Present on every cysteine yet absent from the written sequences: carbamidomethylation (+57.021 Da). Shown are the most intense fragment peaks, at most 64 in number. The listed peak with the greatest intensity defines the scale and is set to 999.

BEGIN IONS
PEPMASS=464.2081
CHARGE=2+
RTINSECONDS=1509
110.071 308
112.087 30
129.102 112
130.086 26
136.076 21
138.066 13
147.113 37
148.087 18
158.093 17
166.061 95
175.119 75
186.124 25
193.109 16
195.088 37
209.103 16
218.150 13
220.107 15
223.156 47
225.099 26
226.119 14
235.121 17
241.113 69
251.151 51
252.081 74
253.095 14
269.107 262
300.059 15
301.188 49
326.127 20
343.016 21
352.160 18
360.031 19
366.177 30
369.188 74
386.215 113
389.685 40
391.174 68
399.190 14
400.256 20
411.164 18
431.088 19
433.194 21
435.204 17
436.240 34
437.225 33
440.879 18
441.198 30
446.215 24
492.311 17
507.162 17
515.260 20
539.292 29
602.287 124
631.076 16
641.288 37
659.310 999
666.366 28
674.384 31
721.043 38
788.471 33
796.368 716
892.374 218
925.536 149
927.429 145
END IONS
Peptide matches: {"MHGSEPNR": "99%"}
Modifications: none
Elemental formula: C36H58N14O13S
Calculated mass: 926.4028 Da
Neutral mass: 926.402 Da
Stretches of unproven order: P6-N7
Annotation: y6 (659.310) | y7 (796.368) | imm H (110.071) | b2 (269.107) | y5 (602.287) | y3 (386.215) | y1 (175.119) | y3-NH3 (369.188) | a2 (241.113) | y7-H2O 2+ (389.685) | internal HG (195.088) | imm R-NH3 (112.087) | b3 (326.127) | y4 (515.260) | internal HGSE (411.164) | y1-NH3 (158.093)

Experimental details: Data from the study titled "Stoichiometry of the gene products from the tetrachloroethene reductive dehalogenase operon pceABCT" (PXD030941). The proteins had been digested by trypsin. Spectra were acquired on Orbitrap Exploris 480.